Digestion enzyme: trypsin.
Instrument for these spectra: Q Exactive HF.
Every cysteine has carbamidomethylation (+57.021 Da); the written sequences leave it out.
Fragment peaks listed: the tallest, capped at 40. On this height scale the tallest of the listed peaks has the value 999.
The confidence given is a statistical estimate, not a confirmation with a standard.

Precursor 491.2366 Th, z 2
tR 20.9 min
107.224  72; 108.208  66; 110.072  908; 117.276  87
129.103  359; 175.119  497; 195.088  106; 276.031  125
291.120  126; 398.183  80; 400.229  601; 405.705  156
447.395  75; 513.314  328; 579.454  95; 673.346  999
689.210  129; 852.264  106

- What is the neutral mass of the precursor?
  The value is 980.459 Da, the product of (m/z − 1.00728) and 2.

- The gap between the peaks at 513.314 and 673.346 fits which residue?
  For a gap of 160.032, the match is cysteine (C) with carbamidomethylation, with residue mass 160.031.

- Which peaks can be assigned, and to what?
  175.119 is y1, 400.229 is y3, 513.314 is y4, 673.346 is y5, 405.705 is y6^2, 291.120 is b3-18, 195.088 is int GH, 110.072 is imm. H

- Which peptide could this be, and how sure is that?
  #1 NGHCIPQR, 0.99

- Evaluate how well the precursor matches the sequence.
  Theoretical m/z 491.2378; mass error -2.4 ppm.

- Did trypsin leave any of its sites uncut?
  The peptide contains none.

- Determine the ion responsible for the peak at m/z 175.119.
  The m/z 175.119 peak is y1, meaning the last residue (R), charge 1+.

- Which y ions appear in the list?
  y1, y3, y4, y5 and y6.